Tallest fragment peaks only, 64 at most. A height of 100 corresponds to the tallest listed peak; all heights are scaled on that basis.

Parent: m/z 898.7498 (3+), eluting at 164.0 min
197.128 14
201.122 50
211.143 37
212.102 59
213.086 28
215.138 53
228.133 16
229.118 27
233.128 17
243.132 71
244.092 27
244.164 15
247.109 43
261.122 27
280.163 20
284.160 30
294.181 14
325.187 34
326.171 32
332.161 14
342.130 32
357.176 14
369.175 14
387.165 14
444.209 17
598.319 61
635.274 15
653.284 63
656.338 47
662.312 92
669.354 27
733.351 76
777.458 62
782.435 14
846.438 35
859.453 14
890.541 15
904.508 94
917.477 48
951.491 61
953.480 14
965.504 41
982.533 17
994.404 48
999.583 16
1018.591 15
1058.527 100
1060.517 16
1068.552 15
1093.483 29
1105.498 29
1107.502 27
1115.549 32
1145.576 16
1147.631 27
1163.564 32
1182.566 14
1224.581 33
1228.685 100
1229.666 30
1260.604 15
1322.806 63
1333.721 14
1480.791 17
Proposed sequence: VM[+15.9949]YM[+15.9949]DEEHFFSVEQITAMLLTK (90%)
Calculated mass: 2693.2427 Da; Intensity explained: 17%; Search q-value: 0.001; Neutral mass: 2693.228 Da; Residues the ladder does not order: V1-M2, Y3-F9, S11-V12, T16-K22
Peaks accounted for:
197.128 14 unassigned
201.122 50 unassigned
211.143 37 unassigned
212.102 59 unassigned
213.086 28 unassigned
215.138 53 unassigned
228.133 16 unassigned
229.118 27 unassigned
233.128 17 unassigned
243.132 71 unassigned
244.092 27 unassigned
244.164 15 unassigned
247.109 43 b2
261.122 27 unassigned
280.163 20 unassigned
284.160 30 unassigned
294.181 14 y5-H2O 2+
325.187 34 unassigned
326.171 32 unassigned
332.161 14 unassigned
342.130 32 unassigned
357.176 14 unassigned
369.175 14 unassigned
387.165 14 unassigned
444.209 17 unassigned
598.319 61 unassigned
635.274 15 unassigned
653.284 63 unassigned
656.338 47 unassigned
662.312 92 unassigned
669.354 27 unassigned
733.351 76 unassigned
777.458 62 y7
782.435 14 unassigned
846.438 35 unassigned
859.453 14 unassigned
890.541 15 y8
904.508 94 unassigned
917.477 48 unassigned
951.491 61 unassigned
953.480 14 unassigned
965.504 41 unassigned
982.533 17 unassigned
994.404 48 unassigned
999.583 16 unassigned
1018.591 15 y9
1058.527 100 unassigned
1060.517 16 y18-H2O 2+
1068.552 15 unassigned
1093.483 29 unassigned
1105.498 29 unassigned
1107.502 27 unassigned
1115.549 32 unassigned
1145.576 16 unassigned
1147.631 27 y10
1163.564 32 unassigned
1182.566 14 unassigned
1224.581 33 y20 2+
1228.685 100 y11-H2O
1229.666 30 y11-NH3
1260.604 15 unassigned
1322.806 63 unassigned
1333.721 14 y12
1480.791 17 y13

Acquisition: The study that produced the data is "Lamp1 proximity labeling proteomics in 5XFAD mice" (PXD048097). organism=Mus musculus. The sample: treatment: proximity labeling with Lamp1 bait. The proteins had been digested by trypsin. Spectra were acquired by HCD fragmentation; the instrument was Q Exactive.